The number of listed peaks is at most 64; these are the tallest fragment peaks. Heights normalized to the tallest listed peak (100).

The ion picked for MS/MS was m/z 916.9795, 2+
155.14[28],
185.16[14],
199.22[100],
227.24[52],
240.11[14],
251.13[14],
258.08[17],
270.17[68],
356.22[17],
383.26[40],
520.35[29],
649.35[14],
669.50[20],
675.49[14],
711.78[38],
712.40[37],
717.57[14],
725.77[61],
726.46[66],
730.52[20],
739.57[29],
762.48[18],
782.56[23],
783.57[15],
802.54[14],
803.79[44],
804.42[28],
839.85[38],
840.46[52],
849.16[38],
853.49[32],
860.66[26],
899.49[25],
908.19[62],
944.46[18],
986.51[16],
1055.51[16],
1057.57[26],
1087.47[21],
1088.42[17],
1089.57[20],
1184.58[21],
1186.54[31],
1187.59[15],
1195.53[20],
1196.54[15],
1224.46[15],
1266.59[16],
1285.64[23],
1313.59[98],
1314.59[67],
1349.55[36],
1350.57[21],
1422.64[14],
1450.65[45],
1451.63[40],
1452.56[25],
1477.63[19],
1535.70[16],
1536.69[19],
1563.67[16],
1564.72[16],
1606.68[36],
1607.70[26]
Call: LIEQYELR(+10)EEHIDK(+8)
Posterior probability: 0.99
Also possible: none close
Modifications: a heavy SILAC label on R8 and a heavy SILAC label on K14
Calculated mass: 1831.9435 Da
Error: +0.5 ppm
Measured neutral mass: 1831.944 Da
Peak labels: y1 = 155.14; a2 = 199.22; b2 = 227.24; y2 = 270.17; b3 = 356.22; y3 = 383.26; y4 = 520.35; y5 = 649.35; y10++ = 675.49; b11++ = 725.77; y11-H2O++ = 730.52; y11++ = 739.57; b12++ = 782.56; y12++ = 803.79; b13++ = 839.85; y13++ = 860.66; precursor-H2O++ = 908.19; y7 = 944.46; b8 = 1055.51; y8 = 1057.57; b9 = 1184.58; y9 = 1186.54; y9 iso1 = 1187.59; a10 = 1285.64; b10 = 1313.59; b10 iso1 = 1314.59; y10 = 1349.55; y10 iso1 = 1350.57; b11 = 1450.65; b11 iso1 = 1451.63; y11 = 1477.63; b12 = 1563.67; b12 iso1 = 1564.72; y12 = 1606.68; y12 iso1 = 1607.70

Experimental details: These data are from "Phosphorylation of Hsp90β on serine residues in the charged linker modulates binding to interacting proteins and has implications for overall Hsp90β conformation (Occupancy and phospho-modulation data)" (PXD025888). The specimen is from Homo sapiens. What were the spectra measured on? Orbitrap Fusion. Fragment masses are of low resolution, good to about 0.5 m/z.